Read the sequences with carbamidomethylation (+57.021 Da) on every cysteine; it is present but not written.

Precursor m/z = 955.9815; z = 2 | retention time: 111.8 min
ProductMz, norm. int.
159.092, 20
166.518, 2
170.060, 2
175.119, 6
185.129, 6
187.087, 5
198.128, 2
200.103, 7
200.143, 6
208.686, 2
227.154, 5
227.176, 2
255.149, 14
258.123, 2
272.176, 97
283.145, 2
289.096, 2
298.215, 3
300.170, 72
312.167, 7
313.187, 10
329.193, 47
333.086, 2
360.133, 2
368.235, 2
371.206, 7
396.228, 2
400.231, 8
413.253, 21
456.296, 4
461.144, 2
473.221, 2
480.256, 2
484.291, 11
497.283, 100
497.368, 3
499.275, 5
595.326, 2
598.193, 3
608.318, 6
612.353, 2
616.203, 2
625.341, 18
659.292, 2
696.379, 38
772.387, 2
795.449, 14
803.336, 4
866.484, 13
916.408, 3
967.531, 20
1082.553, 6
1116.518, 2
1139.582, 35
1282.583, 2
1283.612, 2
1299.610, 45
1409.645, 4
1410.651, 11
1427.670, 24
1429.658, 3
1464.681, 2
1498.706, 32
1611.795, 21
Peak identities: y1 +R (175.12) | y3 +PG (329.19) | y4 +A (400.23) | y5 +P (497.28) | y6 +Q (625.34) | y7 +A (696.38) | y8 +V (795.45) | y9 +A (866.48) | y10 +T (967.53) | y11 +D (1082.55) | y12 +G (1139.58) | y13 +C (1299.61) | y14 +Q (1427.67) | y15 +A (1498.71) | y16 +L (1611.80) | b2 +WI (300.17) | b3 +L (413.25) | b4 +A (484.29) | b5 +Q (612.35) | b6 +C (772.39) | b10 (1116.52) | y3-NH3 (312.17) | y5-NH3 (480.26) | y6-NH3 (608.32) | y13-NH3 (1282.58) | y14-NH3 (1410.65) | b5-NH3 (595.33) | a2 (272.18) | a4 (456.30) | int LA (185.13) | int AQ (200.10) | int IL (227.18) | int QC (289.10) | int ILA (298.22) | int LAQ (313.19) | int CGD (333.09) | int AQC (360.13) | int QCGD (461.14) | int LAQC (473.22) | immonium W (159.09)
Proposed peptide: WILAQCGDTAVAQPAPGR
Est. probability: 99%
Elemental formula: C83H131N25O25S
Theoretical neutral mass: 1909.9469 Da
Mass error: +0.8 ppm
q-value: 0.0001
Protein match: Transgelin (LOC100229272, A0A674H2J6)
Position in protein: 119-136
Taxon: Taeniopygia guttata
Observed mass: 1909.948 Da

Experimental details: The sample was obtained from Taeniopygia guttata. Experimental condition: run type: fraction series; extract: RIPA buffer protein extract, SDS-PAGE in-gel tryptic digest. Protein digestion was performed with trypsin. These are HCD spectra acquired on Q Exactive.